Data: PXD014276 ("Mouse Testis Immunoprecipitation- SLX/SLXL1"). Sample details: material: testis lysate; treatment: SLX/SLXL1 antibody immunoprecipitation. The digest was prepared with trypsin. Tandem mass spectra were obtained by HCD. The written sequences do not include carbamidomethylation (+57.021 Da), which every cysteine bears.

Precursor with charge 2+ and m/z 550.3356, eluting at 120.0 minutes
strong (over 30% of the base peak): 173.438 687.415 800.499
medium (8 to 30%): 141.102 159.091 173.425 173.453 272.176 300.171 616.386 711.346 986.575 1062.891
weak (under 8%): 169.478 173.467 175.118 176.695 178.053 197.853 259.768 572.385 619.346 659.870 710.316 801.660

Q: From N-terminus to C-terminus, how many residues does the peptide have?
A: It contains 9 residues.

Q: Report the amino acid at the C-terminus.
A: That is arginine (R).

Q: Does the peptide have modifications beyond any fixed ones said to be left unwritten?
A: No modification to report.

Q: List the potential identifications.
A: IWIASQLLR [99%]

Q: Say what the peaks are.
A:
ion	m/z
y1	175.12
y6	687.42
y7	800.50
y8	986.58
b2	300.17
a2	272.18
imm W	159.09

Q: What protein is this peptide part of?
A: TRAF-type zinc finger domain-containing protein 1 (Trafd1, Q3UDK1), residues 162 to 170.

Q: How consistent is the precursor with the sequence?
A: Since the calculated m/z is 550.3348, the error works out to +1.5 ppm.